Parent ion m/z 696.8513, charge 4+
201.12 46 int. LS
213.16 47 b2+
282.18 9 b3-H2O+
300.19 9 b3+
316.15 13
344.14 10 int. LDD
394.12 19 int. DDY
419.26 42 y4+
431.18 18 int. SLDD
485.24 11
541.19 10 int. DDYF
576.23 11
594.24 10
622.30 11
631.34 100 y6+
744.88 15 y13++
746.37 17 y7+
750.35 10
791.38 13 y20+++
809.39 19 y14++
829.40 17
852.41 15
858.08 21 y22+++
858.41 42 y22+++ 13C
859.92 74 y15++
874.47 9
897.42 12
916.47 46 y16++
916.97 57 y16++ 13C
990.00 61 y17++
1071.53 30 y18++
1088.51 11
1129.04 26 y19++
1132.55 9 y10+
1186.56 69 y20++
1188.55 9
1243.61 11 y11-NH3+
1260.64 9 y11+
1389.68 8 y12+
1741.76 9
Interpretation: VLSLDDYFITEVEKEEKDPDSGKK (99%)
Calculated monoisotopic mass: 2783.3753 Da
Mass error: +0.3 ppm
Bonds covered: 16 of 23
From protein: YLP motif-containing protein 1 (YLPM1, P49750)
Protein positions: 1868-1891
Taxon: Homo sapiens
Measured neutral mass: 2783.376 Da
Residues whose order the peaks leave open: V1-L2, E15-K17, P19-D20, S21-K24

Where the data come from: Organism(s): Homo sapiens. Sample details: method: label-free. For digestion, trypsin was used. For these spectra the fragmentation method was HCD.